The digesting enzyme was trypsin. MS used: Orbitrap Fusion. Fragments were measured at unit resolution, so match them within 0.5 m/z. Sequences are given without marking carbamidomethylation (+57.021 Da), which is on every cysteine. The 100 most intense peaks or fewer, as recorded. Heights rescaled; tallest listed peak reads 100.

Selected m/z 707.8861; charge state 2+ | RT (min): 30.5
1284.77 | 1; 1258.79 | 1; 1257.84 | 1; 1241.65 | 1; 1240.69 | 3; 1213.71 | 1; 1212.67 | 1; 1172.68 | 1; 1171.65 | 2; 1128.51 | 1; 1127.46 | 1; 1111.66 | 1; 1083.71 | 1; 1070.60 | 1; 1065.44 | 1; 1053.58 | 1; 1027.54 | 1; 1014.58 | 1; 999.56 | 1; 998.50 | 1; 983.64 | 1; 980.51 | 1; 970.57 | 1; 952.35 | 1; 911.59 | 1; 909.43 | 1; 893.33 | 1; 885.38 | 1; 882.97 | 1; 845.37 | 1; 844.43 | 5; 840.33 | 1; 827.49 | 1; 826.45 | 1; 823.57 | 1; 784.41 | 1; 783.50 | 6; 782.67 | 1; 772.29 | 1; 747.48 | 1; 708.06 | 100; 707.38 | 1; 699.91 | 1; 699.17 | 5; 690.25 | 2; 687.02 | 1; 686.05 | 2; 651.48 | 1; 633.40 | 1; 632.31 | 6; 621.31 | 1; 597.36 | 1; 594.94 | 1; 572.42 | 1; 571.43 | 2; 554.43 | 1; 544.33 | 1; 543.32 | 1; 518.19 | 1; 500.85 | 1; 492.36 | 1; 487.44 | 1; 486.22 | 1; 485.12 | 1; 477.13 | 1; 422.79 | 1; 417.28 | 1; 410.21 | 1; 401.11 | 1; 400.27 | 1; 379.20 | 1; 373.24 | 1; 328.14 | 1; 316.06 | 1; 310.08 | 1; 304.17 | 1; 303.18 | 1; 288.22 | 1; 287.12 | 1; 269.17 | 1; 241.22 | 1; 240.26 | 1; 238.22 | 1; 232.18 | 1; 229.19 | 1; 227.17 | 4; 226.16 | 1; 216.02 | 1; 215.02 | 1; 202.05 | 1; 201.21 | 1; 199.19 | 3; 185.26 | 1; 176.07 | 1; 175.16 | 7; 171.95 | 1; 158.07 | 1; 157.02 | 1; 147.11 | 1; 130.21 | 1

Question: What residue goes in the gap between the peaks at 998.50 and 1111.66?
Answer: For a gap of 113.16, the match is leucine or isoleucine (L/I), with residue mass 113.08.

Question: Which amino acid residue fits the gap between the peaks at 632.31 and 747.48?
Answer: The match is aspartate (D): gap 115.17, residue mass 115.03.

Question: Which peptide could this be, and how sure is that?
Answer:
- LLTSRPDGASLER | 0.99

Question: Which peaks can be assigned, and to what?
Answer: 175.16 -> y1; 783.50 -> b7; 632.31 -> y6; 844.43 -> y8; 699.17 -> p-H2O 2+; 227.17 -> b2; 199.19 -> a2; 1240.69 -> b12; 571.43 -> b5; 1171.65 -> y11-NH3; 328.14 -> b3; 998.50 -> b10; 845.37 -> y8 13C; 1172.68 -> y11-NH3 13C; 1241.65 -> b12 13C; 1212.67 -> a12; 1070.60 -> y10-NH3; 594.94 -> y11 2+; 1111.66 -> b11; 633.40 -> y6 13C; 422.79 -> y8 2+; 980.51 -> b10-H2O; 784.41 -> b7 13C; 287.12 -> y2-NH3; 486.22 -> y4-H2O; 544.33 -> y10 2+; 970.57 -> a10; 543.32 -> a5; 500.85 -> y9 2+; 999.56 -> b10 13C; 417.28 -> y3; 554.43 -> b5-NH3; 747.48 -> y7; 911.59 -> b9; 1284.77 -> y12-NH3; 827.49 -> y8-NH3; 572.42 -> b5 13C; 400.27 -> y3-NH3; 826.45 -> y8-H2O; 304.17 -> y2

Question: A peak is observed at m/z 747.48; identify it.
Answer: Peak at m/z 747.48, assigned y7: the last 7 residues (DGASLER), charge 1+.